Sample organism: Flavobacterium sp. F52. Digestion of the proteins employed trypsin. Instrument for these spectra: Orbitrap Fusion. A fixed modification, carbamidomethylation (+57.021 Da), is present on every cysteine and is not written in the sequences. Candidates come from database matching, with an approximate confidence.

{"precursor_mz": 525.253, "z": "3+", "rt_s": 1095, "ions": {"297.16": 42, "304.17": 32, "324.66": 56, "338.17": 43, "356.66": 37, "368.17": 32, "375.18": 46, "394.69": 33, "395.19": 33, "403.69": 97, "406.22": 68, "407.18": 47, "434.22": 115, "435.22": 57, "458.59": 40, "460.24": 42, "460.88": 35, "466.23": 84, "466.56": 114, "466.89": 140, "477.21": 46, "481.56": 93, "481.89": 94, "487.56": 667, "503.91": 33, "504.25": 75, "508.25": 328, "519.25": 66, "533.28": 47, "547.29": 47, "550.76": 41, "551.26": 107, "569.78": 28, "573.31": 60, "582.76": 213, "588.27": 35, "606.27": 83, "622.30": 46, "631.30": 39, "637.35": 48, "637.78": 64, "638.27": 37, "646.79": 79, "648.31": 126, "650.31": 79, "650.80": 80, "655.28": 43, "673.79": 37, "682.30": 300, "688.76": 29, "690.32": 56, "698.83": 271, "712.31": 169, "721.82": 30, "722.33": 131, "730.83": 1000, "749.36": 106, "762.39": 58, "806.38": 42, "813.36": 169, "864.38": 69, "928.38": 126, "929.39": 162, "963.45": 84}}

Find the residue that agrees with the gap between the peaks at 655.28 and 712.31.
The interval measures 57.03 and matches glycine (G), residue mass 57.02.

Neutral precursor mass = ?
Taking the proton mass 1.00728 off the m/z and then multiplying by 3 gives 1572.737 Da.

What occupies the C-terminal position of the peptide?
R, arginine.

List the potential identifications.
LPAQHVDTGM(ox)GFER, 99%

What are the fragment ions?
304.17 -> y2; 508.25 -> y4; 655.28 -> y5; 712.31 -> y6; 356.66 -> y6++; 813.36 -> y7; 407.18 -> y7++; 928.38 -> y8; 582.76 -> y10++; 646.79 -> y11++; 682.30 -> y12++; 730.83 -> y13++; 487.56 -> y13+++; 547.29 -> b5; 460.24 -> b9++; 648.31 -> y6-CH4SO; 749.36 -> y7-CH4SO; 864.38 -> y8-CH4SO; 963.45 -> y9-CH4SO; 550.76 -> y10-CH4SO++; 637.78 -> y11-H2O++; 638.27 -> y11-NH3++; 650.31 -> y12-CH4SO++; 673.79 -> y12-NH3++; 698.83 -> y13-CH4SO++; 721.82 -> y13-H2O++; 722.33 -> y13-NH3++; 519.25 -> p-H2O+++; 297.16 -> PAQ internal; 533.28 -> PAQHV internal; 650.80 -> y12-CH4SO++ isotope